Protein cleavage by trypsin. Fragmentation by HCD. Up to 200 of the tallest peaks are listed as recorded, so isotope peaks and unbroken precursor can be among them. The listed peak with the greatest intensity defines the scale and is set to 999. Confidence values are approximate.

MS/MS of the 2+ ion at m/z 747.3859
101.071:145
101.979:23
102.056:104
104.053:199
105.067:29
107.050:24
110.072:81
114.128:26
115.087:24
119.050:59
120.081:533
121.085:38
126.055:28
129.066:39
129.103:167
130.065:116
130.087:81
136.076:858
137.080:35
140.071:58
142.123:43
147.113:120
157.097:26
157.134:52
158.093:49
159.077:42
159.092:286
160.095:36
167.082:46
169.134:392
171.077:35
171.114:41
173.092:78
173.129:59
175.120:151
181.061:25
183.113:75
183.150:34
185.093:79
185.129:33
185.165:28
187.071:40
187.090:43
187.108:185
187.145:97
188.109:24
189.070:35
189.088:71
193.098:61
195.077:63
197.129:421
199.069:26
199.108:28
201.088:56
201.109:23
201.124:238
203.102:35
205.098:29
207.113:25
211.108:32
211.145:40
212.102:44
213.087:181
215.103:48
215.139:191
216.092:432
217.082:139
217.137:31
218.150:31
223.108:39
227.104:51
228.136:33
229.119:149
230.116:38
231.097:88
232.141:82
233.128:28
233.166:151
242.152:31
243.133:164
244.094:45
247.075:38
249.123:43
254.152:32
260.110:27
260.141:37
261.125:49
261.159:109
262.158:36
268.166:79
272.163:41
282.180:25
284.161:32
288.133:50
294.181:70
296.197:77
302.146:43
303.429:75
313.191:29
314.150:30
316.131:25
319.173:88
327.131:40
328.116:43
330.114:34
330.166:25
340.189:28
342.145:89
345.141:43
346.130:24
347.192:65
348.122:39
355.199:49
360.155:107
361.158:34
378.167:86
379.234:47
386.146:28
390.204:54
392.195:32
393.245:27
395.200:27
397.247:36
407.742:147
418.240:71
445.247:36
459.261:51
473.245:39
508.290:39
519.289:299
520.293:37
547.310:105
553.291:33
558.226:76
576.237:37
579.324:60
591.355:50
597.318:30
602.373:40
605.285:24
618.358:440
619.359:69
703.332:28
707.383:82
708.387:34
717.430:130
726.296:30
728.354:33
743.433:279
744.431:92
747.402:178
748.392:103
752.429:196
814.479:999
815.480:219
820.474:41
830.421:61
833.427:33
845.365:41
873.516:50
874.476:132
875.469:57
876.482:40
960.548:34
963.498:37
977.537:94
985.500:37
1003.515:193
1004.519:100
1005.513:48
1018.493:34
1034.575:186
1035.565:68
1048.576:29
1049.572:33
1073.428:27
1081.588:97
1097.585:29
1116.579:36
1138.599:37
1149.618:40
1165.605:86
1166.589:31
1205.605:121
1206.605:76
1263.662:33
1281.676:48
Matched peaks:
175.120: y1+
232.141: y2+
395.200: y3+
508.290: y4+
579.324: y5+
707.383: y6+
820.474: y7+
1048.576: y9+
1149.618: y10+
217.082: b2+
345.141: b3+
158.093: y1-NH3+
199.069: b2-H2O+
327.131: b3-H2O+
328.116: b3-NH3+
189.088: a2+
101.071: Q immonium
102.056: E immonium
136.076: Y immonium
137.080: Y immonium M+1
708.387: y6+ M+1
1049.572: y9+ M+1
Best match: SEQTDLLQALYGR, 0.90
PTMs: none | Intensity explained: 14% | Bond coverage: 10 of 12 | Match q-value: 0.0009 | Precursor neutral mass: 1492.757 Da | Order not fixed by the main ion series: S1-E2, D5-L6
Looks chimeric with: EVMDTWTSQMGYPVVTVSGR (3+, m/z 748.36): b2+ 229.119, y3+ 319.173, y4+ 418.240, y5+ 519.289, b5+ 576.237, y6+ 618.358, y7+ 717.430, y8+ 814.479, y9+ 977.537, y11+ 1165.605